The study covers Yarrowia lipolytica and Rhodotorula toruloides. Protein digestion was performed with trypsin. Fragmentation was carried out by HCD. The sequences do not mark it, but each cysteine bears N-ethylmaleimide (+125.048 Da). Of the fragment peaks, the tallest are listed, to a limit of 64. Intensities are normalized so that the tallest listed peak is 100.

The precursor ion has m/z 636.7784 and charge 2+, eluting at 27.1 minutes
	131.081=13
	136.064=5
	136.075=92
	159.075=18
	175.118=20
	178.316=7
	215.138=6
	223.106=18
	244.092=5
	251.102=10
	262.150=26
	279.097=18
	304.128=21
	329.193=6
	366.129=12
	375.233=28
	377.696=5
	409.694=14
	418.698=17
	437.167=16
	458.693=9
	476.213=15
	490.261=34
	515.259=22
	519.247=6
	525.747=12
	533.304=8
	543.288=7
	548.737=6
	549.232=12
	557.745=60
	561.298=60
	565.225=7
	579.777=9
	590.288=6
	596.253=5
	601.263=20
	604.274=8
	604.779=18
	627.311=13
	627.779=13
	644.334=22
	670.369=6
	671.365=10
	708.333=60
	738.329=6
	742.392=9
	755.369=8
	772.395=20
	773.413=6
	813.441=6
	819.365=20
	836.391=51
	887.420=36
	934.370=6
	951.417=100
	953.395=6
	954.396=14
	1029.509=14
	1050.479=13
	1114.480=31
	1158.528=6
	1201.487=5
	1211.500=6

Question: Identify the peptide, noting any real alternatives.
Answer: ASYDQM[+15.9949]ADLSR (high)

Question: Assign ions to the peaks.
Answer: a2 at 131.081; immonium Y at 136.075; b2 at 159.075; y1 at 175.118; int. SY-CO at 223.106; int. DQ at 244.092; int. SY at 251.102; y2 at 262.150; int. YD at 279.097; b3-H2O at 304.128; int. SYD at 366.129; y3 at 375.233; y7-H2O^2+ at 409.694; y7^2+ at 418.698; b4 at 437.167; y8^2+ at 476.213; y4 at 490.261; y9-CH4SO^2+ at 525.747; y5-H2O at 543.288; y9-H2O^2+ at 548.737; y9-NH3^2+ at 549.232; y9^2+ at 557.745; y5 at 561.298; b5 at 565.225; y10^2+ at 601.263; parent-CH4SO^2+ at 604.779; parent-H2O^2+ at 627.779; y6-CH4SO at 644.334; y6 at 708.333; y7-CH4SO at 772.395; y7-NH3 at 819.365; y7 at 836.391; y8-CH4SO at 887.420; y8 at 951.417; y9-CH4SO at 1050.479; y9 at 1114.480

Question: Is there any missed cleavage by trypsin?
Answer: Missed cleavages: none.

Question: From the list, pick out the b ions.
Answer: b2, b4 and b5.

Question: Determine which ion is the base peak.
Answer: At m/z 951.417 the ion is y8, which denotes the last 8 residues (DQMADLSR), charge 1+.